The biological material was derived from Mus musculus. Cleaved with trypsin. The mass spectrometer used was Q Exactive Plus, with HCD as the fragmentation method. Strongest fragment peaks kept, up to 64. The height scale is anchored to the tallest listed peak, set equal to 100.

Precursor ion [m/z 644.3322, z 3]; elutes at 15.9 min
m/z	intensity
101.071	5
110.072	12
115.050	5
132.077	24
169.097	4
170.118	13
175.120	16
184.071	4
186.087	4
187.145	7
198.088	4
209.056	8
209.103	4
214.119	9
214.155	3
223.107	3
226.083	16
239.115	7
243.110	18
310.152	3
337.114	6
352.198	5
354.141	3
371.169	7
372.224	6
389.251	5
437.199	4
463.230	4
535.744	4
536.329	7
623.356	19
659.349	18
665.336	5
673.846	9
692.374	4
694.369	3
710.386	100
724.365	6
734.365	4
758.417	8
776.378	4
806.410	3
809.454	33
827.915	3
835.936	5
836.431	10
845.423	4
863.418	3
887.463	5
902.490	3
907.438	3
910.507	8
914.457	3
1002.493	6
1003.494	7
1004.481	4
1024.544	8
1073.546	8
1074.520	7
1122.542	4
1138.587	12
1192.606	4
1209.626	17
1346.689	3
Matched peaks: Q immonium 101.071, H immonium 110.072, y_1 175.120, int(AN) 186.087, int(HA) 209.103, b_2-NH3 226.083, int(TH) 239.115, b_2 243.110, int(THA) 310.152, int(ITH) 352.198, b_3-NH3 354.141, b_3 371.169, y_2-NH3 372.224, y_2 389.251, y_3 536.329, y_4 623.356, y_11-NH3++ 665.336, y_11++ 673.846, y_5-H2O 692.374, y_5 710.386, y_12++ 724.365, b_7-NH3 776.378, y_6 809.454, y_14-H2O++ 835.936, y_14-NH3++ 836.431, b_8 907.438, y_7 910.507, y_8 1024.544, b_10 1122.542, y_9 1138.587, y_10-NH3 1192.606, y_10 1209.626, y_11 1346.689
Top candidate: NQQITHANNTVSSFK(hib)R (confidence 90%)
Modified residues: hydroxyisobutyrylation on K15 | Elemental formula: C81H131N27O28 | Calculated mass: 1929.9657 Da | Error: +4.7 ppm | Explained intensity: 65% | Backbone bonds with an ion: 14 of 15 | Protein match: Heat shock protein 105 kDa (Hsph1, Q61699) | Organism: Mus musculus | Neutral mass: 1929.975 Da | Stretches of unproven order: N1-Q2